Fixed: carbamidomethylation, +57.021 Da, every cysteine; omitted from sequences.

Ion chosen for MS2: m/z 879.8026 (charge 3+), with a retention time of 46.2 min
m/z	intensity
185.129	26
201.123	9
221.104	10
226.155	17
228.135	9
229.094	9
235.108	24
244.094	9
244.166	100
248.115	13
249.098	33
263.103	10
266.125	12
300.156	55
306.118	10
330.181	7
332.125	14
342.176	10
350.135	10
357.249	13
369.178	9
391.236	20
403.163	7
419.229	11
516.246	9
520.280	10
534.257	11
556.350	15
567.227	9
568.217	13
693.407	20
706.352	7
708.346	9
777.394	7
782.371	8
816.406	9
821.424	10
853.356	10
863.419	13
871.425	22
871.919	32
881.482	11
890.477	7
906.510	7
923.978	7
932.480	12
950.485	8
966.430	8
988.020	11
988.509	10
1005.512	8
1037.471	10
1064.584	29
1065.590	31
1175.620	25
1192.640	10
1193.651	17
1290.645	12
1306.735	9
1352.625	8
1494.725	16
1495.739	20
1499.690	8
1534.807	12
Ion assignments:
244.166 → y2+
357.249 → y3+
556.350 → y5+
693.407 → y6+
906.510 → y8+
1064.584 → y10+
1192.640 → y11+
185.129 → b2+
300.156 → b3+
534.257 → b5+
226.155 → y2-H2O+
1175.620 → y11-NH3+
516.246 → b5-H2O+
332.125 → DFS-H2O internal
342.176 → LNN internal
350.135 → DFS internal
1065.590 → y10+ isotope
Top candidate: LADFSLQDTLNNLQGTNVHAQLPK
ID confidence: 0.90
Chemical formula: C115H185N33O38
Calculated mass: 2636.3558 Da
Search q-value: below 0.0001
Observed mass: 2636.386 Da
Residues the ladder does not order: L1-A2, F4-S5, L6-L13, G15-T16, N17-V18, A20-Q21, P23-K24

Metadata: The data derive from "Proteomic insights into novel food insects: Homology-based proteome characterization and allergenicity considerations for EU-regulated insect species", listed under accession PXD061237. Recorded for this sample: material: dried whole insect powder. The proteins had been digested by trypsin. Instrument used: Q Exactive HF.